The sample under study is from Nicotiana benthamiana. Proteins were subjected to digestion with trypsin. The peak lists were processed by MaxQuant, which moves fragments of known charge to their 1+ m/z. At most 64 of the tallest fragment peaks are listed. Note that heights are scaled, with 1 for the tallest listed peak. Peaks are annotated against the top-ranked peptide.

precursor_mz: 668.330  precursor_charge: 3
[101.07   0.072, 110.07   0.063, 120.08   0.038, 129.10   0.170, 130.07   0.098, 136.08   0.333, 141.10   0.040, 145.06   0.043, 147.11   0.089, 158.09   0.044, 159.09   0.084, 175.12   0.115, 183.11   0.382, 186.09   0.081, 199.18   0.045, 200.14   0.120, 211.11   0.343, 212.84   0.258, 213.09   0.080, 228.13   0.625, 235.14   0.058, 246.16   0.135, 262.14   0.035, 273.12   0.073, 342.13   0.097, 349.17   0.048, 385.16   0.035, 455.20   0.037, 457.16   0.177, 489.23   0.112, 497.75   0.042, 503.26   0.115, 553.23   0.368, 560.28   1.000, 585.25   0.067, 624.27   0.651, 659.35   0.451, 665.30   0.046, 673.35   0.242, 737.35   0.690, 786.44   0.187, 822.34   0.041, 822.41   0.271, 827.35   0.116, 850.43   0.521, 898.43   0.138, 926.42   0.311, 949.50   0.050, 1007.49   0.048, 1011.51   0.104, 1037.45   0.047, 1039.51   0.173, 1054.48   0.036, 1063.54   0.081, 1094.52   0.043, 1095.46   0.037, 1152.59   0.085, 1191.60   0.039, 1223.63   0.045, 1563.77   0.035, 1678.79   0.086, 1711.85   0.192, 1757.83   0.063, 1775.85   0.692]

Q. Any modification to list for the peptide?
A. Yes, it is modified: oxidation on M15.

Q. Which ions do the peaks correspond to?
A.
- 101.07: Q immonium
- 129.10: y1-H2O
- 147.11: y1
- 200.14: a2
- 211.11: b2-NH3
- 213.09: int PD
- 228.13: b2
- 262.14: y2
- 342.13: int PDE
- 349.17: y3
- 457.16: int PDED
- 489.23: y5-CH4SO
- 553.23: y5
- 585.25: int PDEDK
- 624.27: y6
- 673.35: y7-CH4SO
- 737.35: y7
- 786.44: y8-CH4SO
- 850.43: y8
- 949.50: y9
- 1037.45: b9-NH3
- 1054.48: b9
- 1063.54: y10
- 1191.60: y11
- 1563.77: y14
- 1678.79: y15
- 1711.85: y16-CH4SO
- 1757.83: y16-H2O
- 1775.85: y16

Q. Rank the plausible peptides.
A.
1) LNPDEDKQNVLLAGM[+15.9949]SDK (prob. 0.99)

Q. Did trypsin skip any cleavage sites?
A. It contains 1, located after K7.